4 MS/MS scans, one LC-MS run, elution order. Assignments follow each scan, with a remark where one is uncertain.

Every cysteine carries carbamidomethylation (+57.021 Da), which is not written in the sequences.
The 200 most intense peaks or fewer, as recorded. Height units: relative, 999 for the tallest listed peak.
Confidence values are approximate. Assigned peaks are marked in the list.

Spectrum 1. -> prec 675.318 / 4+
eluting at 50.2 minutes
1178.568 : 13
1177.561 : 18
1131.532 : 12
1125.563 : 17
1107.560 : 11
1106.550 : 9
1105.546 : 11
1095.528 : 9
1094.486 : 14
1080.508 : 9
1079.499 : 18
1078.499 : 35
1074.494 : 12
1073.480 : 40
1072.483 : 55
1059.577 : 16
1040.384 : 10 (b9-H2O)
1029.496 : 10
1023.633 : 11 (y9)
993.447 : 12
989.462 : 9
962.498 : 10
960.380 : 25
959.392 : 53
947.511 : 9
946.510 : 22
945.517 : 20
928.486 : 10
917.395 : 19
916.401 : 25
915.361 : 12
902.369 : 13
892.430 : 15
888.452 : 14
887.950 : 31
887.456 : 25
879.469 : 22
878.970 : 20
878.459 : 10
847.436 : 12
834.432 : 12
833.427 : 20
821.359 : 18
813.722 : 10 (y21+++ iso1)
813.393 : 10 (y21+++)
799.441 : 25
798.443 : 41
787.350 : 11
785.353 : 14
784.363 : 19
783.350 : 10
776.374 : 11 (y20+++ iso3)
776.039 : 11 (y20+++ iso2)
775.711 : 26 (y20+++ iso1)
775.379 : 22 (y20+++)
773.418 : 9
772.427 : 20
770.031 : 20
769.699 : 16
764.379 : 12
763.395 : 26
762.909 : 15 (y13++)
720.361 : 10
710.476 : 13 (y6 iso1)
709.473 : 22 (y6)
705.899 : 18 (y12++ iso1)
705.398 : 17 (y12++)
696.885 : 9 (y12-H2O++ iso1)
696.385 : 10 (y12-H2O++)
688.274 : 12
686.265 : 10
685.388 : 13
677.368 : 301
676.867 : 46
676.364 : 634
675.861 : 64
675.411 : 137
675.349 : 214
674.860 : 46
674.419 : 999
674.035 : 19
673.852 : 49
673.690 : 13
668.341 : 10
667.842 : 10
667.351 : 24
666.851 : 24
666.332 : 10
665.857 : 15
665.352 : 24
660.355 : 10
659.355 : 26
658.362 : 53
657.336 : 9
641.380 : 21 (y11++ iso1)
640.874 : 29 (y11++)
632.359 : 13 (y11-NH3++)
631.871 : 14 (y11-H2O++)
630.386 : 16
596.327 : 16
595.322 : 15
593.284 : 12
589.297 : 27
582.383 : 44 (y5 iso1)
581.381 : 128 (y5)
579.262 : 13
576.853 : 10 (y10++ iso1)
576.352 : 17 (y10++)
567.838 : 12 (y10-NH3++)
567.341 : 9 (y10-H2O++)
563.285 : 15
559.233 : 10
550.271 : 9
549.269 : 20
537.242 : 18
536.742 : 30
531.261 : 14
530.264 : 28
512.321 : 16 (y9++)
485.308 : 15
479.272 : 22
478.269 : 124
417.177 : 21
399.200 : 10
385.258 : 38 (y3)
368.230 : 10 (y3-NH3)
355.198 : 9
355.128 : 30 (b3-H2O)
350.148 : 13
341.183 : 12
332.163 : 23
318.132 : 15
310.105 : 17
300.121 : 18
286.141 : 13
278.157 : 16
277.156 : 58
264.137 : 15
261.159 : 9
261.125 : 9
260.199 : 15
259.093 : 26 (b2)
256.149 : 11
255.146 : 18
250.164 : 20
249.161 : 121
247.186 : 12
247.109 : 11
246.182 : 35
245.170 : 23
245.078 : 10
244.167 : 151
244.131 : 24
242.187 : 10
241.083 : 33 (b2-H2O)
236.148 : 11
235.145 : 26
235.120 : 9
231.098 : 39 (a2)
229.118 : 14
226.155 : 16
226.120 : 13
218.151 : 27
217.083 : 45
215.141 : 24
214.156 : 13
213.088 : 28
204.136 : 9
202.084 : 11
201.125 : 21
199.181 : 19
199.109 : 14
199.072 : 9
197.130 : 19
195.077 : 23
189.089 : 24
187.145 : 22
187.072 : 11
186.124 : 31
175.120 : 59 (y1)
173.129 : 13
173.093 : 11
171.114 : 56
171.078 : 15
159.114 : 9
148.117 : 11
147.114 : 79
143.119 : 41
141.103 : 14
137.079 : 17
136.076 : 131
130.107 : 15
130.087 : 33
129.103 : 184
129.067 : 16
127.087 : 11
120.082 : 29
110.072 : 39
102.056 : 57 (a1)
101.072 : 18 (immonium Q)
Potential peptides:
1) EENPDKDDDNDEEQSNLKPVPLR at M+2 98%

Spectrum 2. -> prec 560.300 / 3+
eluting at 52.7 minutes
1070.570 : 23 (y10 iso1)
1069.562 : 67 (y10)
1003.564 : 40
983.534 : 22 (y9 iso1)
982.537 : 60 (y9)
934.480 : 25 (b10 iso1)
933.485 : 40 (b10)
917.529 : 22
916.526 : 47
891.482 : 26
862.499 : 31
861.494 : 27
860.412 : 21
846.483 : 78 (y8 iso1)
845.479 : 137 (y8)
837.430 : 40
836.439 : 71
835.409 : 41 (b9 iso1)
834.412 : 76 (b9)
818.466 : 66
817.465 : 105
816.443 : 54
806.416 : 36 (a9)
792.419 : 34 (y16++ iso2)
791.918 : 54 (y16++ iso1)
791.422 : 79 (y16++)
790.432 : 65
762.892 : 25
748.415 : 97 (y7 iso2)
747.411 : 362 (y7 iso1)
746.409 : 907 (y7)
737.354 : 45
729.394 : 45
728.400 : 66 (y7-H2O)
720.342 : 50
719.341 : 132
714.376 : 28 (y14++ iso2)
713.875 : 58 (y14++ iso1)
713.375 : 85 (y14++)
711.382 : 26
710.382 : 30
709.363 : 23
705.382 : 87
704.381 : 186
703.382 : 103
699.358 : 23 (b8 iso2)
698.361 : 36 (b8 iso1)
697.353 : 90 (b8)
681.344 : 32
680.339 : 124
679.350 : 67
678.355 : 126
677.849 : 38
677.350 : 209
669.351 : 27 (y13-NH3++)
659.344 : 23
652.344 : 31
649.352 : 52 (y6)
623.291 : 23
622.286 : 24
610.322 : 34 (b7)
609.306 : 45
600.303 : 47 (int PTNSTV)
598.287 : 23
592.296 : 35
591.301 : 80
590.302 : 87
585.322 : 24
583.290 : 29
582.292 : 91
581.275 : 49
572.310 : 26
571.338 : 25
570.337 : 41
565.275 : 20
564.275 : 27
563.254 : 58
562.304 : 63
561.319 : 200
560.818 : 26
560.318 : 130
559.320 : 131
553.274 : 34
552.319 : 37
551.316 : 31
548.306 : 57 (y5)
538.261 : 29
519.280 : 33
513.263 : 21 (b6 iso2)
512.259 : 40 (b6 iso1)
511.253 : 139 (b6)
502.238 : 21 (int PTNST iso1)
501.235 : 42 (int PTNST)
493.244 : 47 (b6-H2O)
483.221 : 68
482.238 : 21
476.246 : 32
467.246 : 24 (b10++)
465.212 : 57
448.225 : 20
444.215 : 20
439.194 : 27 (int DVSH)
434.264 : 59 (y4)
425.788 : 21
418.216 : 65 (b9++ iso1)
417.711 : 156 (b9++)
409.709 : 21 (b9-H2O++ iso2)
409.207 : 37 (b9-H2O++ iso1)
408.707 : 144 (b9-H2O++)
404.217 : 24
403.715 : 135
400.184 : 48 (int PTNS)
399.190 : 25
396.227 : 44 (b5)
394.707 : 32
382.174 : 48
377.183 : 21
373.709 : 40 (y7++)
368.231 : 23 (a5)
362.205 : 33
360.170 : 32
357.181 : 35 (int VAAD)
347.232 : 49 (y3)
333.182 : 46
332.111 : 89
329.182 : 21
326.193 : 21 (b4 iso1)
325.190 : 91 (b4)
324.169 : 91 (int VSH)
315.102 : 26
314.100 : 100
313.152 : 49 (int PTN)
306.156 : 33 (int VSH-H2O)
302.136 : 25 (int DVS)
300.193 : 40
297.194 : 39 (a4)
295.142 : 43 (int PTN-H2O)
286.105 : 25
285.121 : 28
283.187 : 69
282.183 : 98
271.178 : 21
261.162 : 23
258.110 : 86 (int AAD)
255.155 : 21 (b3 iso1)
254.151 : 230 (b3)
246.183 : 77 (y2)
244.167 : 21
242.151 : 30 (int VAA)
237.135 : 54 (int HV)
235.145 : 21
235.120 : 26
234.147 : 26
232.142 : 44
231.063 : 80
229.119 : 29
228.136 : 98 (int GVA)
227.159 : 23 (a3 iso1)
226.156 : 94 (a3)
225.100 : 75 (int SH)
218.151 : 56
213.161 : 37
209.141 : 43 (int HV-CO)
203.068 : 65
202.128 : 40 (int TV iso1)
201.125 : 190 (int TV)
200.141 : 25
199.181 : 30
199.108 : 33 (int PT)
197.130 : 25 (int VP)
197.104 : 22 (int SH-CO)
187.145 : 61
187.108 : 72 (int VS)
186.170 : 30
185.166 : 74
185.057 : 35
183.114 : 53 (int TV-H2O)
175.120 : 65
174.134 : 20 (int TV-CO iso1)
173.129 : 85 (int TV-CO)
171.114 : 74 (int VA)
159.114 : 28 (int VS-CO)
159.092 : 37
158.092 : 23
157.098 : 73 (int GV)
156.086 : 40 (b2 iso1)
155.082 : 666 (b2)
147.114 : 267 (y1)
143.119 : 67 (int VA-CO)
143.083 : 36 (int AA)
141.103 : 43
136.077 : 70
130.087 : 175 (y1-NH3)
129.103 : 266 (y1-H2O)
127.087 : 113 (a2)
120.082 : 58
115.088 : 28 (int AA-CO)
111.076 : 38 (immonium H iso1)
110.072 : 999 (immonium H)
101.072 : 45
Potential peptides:
1) PGVAADVSHVPTNSTVK 99%

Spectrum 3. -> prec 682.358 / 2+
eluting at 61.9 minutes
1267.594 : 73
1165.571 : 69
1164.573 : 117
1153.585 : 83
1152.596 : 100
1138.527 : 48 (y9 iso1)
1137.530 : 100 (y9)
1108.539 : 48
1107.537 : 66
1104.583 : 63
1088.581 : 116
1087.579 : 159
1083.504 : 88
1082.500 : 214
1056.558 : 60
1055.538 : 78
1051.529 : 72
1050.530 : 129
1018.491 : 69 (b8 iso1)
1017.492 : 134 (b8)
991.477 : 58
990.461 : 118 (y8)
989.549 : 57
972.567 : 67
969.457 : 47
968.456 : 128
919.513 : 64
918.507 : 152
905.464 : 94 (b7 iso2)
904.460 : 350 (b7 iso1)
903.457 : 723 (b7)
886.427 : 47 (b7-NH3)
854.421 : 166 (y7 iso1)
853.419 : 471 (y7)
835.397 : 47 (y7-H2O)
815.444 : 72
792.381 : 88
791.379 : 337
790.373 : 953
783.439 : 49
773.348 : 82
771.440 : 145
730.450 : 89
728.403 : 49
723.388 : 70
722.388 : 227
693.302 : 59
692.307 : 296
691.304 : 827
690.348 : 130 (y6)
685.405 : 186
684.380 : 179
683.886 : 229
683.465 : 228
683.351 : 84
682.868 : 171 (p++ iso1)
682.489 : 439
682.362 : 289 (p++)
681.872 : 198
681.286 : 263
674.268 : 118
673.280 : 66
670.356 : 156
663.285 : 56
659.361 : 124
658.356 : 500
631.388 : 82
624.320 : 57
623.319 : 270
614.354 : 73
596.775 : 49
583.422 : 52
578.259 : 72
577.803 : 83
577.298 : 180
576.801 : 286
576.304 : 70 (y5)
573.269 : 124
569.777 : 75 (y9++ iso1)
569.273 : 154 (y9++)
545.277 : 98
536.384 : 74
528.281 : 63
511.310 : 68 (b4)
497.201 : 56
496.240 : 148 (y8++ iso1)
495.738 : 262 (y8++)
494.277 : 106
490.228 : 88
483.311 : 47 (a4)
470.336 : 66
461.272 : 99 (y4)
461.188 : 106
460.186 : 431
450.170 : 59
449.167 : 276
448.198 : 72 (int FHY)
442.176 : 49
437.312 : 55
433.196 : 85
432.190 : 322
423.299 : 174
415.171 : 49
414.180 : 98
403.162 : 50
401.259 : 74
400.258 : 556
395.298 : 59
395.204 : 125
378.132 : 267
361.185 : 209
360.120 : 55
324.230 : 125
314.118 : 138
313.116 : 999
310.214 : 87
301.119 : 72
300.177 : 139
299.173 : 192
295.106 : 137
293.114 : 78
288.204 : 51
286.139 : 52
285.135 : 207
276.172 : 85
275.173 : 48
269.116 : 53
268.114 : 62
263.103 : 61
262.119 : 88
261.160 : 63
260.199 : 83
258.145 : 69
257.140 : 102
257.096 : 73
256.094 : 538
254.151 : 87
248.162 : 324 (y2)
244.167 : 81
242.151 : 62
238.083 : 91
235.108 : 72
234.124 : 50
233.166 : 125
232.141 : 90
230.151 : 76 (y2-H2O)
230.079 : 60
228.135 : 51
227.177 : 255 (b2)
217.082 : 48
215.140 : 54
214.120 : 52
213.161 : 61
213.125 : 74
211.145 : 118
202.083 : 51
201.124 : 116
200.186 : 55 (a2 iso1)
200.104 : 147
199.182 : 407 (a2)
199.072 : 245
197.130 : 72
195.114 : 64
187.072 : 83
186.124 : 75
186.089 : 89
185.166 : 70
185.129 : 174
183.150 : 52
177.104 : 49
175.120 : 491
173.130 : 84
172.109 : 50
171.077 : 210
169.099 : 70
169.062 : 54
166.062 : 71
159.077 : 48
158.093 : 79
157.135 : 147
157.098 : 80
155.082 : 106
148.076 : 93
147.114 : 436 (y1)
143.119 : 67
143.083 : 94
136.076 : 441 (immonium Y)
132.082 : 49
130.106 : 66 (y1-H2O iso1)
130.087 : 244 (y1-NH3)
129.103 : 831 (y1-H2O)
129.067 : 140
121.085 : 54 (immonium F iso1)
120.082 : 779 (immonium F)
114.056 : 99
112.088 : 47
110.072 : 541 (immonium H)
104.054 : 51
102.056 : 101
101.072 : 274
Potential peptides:
1) LIFHYNN[+0.9840]NVTK 80%
2) LIFHYN[+0.9840]NNVTK 15%
Localization is not certain.

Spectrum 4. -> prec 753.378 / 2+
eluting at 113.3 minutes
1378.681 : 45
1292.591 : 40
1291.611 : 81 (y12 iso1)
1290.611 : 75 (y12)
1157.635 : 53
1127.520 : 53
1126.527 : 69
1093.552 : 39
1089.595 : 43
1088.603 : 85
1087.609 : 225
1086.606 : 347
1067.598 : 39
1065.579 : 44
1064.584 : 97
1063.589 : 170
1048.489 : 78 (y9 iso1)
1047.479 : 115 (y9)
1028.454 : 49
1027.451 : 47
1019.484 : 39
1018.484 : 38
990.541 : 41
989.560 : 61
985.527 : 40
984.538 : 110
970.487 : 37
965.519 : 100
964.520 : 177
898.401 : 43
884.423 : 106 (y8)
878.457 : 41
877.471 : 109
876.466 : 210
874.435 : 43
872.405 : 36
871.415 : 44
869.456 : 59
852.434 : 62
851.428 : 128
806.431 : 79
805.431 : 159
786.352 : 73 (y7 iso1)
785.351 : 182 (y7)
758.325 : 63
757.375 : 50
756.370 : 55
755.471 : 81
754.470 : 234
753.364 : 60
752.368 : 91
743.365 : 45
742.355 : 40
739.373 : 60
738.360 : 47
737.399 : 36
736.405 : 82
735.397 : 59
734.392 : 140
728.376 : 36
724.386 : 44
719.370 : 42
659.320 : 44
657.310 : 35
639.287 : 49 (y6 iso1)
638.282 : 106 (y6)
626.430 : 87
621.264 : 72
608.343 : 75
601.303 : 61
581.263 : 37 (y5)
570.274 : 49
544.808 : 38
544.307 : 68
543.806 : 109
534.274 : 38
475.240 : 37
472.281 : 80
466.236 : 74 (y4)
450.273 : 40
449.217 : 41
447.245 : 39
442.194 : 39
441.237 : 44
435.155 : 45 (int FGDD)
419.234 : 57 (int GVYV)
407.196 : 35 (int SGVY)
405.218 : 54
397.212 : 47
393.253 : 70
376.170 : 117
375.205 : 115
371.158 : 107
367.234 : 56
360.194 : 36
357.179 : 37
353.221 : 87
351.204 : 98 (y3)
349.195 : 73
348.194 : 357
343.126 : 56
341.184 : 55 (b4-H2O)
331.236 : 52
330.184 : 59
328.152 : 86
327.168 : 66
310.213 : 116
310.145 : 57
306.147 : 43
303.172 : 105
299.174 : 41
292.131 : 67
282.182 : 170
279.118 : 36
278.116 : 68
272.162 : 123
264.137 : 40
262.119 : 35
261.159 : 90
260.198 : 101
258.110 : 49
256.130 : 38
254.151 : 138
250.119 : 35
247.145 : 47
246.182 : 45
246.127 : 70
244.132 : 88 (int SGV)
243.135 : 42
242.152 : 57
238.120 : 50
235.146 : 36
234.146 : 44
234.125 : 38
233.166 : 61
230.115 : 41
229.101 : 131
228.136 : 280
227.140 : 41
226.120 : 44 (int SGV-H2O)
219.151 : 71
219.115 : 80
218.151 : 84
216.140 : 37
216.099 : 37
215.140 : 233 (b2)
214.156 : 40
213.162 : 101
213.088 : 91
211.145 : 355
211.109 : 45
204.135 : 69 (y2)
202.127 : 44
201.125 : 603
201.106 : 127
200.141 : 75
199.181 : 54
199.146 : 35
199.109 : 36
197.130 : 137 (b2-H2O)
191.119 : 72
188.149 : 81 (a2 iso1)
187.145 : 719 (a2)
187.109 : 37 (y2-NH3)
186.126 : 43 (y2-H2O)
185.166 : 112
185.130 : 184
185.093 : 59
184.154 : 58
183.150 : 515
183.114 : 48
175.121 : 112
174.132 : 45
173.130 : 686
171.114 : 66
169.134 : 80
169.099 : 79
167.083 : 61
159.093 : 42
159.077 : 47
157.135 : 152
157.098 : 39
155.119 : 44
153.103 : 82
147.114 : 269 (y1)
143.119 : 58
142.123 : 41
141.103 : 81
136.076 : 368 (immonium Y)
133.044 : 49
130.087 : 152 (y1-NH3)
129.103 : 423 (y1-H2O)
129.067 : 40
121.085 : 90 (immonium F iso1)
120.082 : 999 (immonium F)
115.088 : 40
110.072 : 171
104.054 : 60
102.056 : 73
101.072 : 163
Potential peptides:
1) TISGVYVFGDDFGK at M+1 90%
2) TIGSVYVFGDDFGK at M+1 5%
Two adjacent residues could be the other way round.

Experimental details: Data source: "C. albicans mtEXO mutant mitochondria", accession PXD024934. The biological material was derived from Candida albicans. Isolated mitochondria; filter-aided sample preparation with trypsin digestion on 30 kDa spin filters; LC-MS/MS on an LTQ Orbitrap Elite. Experimental condition: material: isolated mitochondria; extract: FASP trypsin digest. Digestion enzyme: trypsin. Spectra from LTQ Orbitrap Elite, fragmentation method HCD.